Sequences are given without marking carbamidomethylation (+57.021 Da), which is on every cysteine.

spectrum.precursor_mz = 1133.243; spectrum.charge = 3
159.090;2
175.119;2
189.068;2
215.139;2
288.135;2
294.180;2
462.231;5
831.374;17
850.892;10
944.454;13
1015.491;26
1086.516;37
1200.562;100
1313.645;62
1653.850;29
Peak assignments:
  175.12 y1
  462.23 y4
  831.37 y7
  944.45 y8
  1015.49 y9
  1086.52 y10
  1200.56 y11
  1313.65 y12
  1653.85 y15
  189.07 b2
  288.14 b3
  215.14 int. TL
  159.09 imm. W
Peptide: GMVWNTDLIETLELENLLINAAITMHSAER
Estimated confidence: 90%
Modifications: none
Explained intensity: 96%
Cleavages seen: 11 of 29
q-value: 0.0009
Measured neutral mass: 3396.707 Da
Order taken from the database: G1-M2, W4-E15, N16-L18, T24-H26, S27-E29

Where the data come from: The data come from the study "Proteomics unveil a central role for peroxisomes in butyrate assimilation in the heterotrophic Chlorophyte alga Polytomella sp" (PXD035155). Taxonomy: Polytomella sp. SAG 198.80. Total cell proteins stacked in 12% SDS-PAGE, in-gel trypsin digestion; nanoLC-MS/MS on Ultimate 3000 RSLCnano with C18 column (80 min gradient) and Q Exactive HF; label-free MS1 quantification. Sample details: strain: SAG 198.80; material: cells; medium: HBP medium with butyrate (1 gC/L); time: exponential growth phase. Digestion of the proteins employed trypsin. Acquired on Q Exactive HF.